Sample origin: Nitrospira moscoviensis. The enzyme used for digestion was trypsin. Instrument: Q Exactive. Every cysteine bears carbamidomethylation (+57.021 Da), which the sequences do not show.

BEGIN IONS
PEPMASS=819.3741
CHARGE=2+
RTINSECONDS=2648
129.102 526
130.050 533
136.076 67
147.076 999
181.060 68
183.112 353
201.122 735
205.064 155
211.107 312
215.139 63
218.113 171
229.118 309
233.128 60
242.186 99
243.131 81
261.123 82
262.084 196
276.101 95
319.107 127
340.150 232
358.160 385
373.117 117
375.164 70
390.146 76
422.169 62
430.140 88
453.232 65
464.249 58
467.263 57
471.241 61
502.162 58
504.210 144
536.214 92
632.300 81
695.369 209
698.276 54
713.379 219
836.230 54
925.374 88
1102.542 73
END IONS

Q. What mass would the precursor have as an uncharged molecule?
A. Evaluating 2 × (m/z − 1.00728) gives 1636.734 Da.

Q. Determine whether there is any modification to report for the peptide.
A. Yes, list oxidation on M11.

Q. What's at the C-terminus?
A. The residue is glutamine (Q).

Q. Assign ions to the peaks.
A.
y1-NH3 130.050
imm. Y 136.076
y1 147.076
a2 201.122
int. M(ox)G 205.064
b2-H2O 211.107
int. EL-CO 215.139
y2 218.113
b2 229.118
int. PY-CO 233.128
int. LK 242.186
int. EL 243.131
int. PY 261.123
int. NM(ox) 262.084
int. M(ox)GA 276.101
int. NM(ox)G 319.107
b3-H2O 340.150
b3 358.160
int. NPY 375.164
int. NM(ox)GA 390.146
y4 422.169
b4-H2O 453.232
b4 471.241
int. NPYE 504.210
y5 536.214
b6-H2O 695.369
b6 713.379
y8 925.374
b9 1102.542

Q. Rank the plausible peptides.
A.
* EVELKNPYENM(ox)GAQ (prob. 0.99)